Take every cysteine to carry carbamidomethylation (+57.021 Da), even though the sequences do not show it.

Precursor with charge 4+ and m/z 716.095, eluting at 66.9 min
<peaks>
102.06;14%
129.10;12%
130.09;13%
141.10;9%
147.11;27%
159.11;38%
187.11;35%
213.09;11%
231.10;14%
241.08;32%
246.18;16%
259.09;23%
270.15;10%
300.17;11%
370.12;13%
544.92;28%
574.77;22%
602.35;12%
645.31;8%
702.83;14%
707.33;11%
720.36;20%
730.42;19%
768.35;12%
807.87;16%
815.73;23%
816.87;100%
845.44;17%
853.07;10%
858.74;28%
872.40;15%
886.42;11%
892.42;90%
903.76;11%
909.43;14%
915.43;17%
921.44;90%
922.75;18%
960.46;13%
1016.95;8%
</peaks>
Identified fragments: 147.11 y1 +K, 246.18 y2 +V, 602.35 y5 +QEV, 730.42 y7 +GA, 845.44 y8 +D, 960.46 y9 +D, 720.36 y21+++, 815.73 y24+++ +NGD, 858.74 y25+++ +E, 892.42 y26+++ +T, 921.44 y27+++ +S, 187.11 b2 +VS, 129.10 y1-H2O, 130.09 y1-NH3, 909.43 y18-NH3++, 270.15 b3-H2O, 159.11 a2, 213.09 TE-H2O internal, 231.10 TE internal, 102.06 imm E
Peptide call: VSTENGDAPRERGSSLSGTDDGAQEVVK (good)
Molecular formula: C114H189N37O49
Theoretical neutral mass: 2860.3435 Da
Explained intensity: 57%
Bonds covered: 11 of 27
Protein: Brefeldin A-inhibited guanine nucleotide-exchange protein 2 (ARFGEF2, Q9Y6D5)
Protein positions: 263-290
Taxon: Homo sapiens
Precursor neutral mass: 2860.351 Da
Order taken from the database: N5-D7, A8-T19, G22-A23, Q24-V26

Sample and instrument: Taxon: Homo sapiens. Conditions of this sample: material: colorectal tissue, microdissected cells (FFPE); clinical group: cancer. Enzyme: trypsin. Fragmentation: HCD.